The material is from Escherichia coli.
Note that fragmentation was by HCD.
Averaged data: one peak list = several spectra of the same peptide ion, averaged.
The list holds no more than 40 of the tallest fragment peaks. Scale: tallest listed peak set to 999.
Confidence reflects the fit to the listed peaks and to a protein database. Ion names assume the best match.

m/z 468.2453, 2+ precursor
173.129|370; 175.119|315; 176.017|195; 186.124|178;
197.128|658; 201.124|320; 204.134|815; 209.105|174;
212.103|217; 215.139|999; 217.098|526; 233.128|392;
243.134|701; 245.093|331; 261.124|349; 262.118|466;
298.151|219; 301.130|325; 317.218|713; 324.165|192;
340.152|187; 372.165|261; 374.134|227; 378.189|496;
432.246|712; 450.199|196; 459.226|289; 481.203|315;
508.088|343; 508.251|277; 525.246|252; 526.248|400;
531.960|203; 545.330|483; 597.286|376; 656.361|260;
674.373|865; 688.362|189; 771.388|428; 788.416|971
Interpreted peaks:
y2-H2O	186.124
y2	204.134
internal EL-CO	215.139
internal EL	243.134
b2-NH3	245.093
b2	262.118
y3	317.218
b3-NH3	374.134
y4	432.246
y5	545.330
y6-H2O	656.361
y6	674.373
y7	788.416
Top candidate: FNELDLGK (99%)
PTMs: none
Formula: C42H66N10O14
Bond coverage: 6 of 7
Source protein: Macrodomain Ori protein (maoP, P0ADN2)